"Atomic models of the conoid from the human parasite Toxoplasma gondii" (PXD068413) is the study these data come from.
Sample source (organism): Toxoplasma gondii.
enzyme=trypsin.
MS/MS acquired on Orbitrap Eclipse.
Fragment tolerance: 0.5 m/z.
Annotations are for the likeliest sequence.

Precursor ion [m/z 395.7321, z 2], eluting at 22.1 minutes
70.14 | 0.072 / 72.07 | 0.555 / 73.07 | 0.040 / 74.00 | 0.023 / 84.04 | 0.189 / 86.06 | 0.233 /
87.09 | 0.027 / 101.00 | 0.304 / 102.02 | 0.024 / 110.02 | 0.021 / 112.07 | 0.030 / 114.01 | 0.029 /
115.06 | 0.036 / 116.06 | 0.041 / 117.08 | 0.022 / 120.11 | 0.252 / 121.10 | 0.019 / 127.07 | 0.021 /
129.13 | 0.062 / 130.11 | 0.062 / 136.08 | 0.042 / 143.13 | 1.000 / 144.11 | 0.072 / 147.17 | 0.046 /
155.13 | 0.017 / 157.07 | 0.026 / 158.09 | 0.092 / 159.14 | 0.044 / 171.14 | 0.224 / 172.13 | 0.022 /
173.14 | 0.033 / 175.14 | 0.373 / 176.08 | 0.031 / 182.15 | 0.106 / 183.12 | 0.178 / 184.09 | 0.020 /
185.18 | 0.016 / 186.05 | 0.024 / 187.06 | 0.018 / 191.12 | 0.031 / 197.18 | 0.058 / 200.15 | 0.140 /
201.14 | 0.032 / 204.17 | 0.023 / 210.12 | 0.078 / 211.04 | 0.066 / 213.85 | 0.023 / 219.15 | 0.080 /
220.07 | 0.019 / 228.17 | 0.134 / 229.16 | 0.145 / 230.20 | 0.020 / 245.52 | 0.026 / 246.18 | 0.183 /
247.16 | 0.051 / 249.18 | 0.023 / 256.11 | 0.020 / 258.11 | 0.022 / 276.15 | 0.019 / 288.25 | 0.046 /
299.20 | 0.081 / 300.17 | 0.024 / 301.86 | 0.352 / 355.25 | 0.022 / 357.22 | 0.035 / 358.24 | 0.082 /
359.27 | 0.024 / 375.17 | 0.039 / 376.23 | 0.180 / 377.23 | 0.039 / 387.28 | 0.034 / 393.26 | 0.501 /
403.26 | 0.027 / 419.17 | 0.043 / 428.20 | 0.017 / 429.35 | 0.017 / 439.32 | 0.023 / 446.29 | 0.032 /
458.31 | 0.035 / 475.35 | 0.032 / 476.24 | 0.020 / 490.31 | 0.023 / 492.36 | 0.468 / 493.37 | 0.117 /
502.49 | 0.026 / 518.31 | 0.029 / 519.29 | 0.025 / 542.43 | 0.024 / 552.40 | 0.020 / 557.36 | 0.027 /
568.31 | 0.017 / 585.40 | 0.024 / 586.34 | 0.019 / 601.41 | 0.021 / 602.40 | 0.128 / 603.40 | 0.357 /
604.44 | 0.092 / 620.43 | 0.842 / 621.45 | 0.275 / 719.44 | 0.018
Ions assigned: y_1+ 175.14, y_2+ 246.18, y_3+ 393.26, y_4+ 492.36, y_5+ 620.43, b_2+ 171.14, b_3+ 299.20, y_1-NH3+ 158.09, y_2-H2O+ 228.17, y_2-NH3+ 229.16, y_3-NH3+ 376.23, y_5-H2O+ 602.40, y_5-NH3+ 603.40, a_2+ 143.13, immonium V 72.07, immonium F 120.11, y_3-NH3+ isotope 377.23, y_4+ isotope 493.37, y_5-NH3+ isotope 604.44, y_5+ isotope 621.45
Top candidate: AVQVFAR [0.99]
Modifications: none
Chemical formula: C36H59N11O9
Precursor error: -0.1 ppm
From protein: Uncharacterized protein (TGME49_263200, S8GMF3)
Protein positions: 195-201
Neutral mass: 789.450 Da